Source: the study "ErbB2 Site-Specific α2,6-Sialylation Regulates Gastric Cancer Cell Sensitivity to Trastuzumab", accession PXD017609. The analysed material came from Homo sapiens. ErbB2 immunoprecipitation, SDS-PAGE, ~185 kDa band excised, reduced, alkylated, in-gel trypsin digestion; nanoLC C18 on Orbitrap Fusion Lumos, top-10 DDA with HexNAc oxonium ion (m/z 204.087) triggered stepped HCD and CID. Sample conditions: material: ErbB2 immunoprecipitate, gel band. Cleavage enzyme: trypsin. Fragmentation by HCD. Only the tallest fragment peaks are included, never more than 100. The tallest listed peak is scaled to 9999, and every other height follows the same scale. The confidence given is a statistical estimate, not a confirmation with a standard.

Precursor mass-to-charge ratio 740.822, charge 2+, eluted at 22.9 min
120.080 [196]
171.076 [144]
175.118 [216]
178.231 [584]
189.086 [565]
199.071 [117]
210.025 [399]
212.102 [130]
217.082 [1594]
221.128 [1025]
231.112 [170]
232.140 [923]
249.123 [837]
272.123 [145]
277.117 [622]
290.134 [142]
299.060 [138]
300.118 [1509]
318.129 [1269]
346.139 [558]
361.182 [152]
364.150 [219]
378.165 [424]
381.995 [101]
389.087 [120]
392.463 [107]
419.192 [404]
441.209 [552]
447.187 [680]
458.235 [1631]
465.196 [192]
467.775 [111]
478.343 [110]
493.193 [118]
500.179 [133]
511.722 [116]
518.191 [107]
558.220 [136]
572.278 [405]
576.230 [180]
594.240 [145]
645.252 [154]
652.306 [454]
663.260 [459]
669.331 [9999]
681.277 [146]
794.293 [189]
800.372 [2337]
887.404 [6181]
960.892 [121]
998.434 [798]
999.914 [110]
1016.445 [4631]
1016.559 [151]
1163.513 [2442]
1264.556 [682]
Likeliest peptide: TDTFESMPNPEGR
Posterior probability: 99%
Not ruled out: -
Modified residues: none
Share of listed intensity explained: 92%
Cleavages seen: 11 of 12
Protein match: Receptor tyrosine-protein kinase erbB-2 (ERBB2, P04626)
Location: 276-288
Taxon: Homo sapiens
Peaks accounted for: 669.331 [y6] | 887.404 [y8] | 1016.445 [y9] | 1163.513 [y10] | 800.372 [y7] | 458.235 [y4] | 217.082 [b2] | 300.118 [b3-H2O] | 318.129 [b3] | 221.128 [internal TF-CO] | 232.140 [y2] | 249.123 [internal TF] | 998.434 [y9-H2O] | 1264.556 [y11] | 447.187 [b4-H2O] | 277.117 [internal FE] | 189.086 [a2] | 346.139 [internal DTF-H2O] | 441.209 [y4-NH3] | 663.260 [b6-H2O] | 652.306 [y6-NH3] | 378.165 [internal TFE] | 572.278 [y5] | 364.150 [internal DTF] | 175.118 [y1] | 120.080 [immonium F] | 465.196 [b4] | 576.230 [b5-H2O] | 231.112 [internal TF-H2O] | 361.182 [y3] | 681.277 [b6] | 594.240 [b5] | 290.134 [a3] | 212.102 [internal PN] | 493.193 [internal DTFE] | 199.071 [b2-H2O]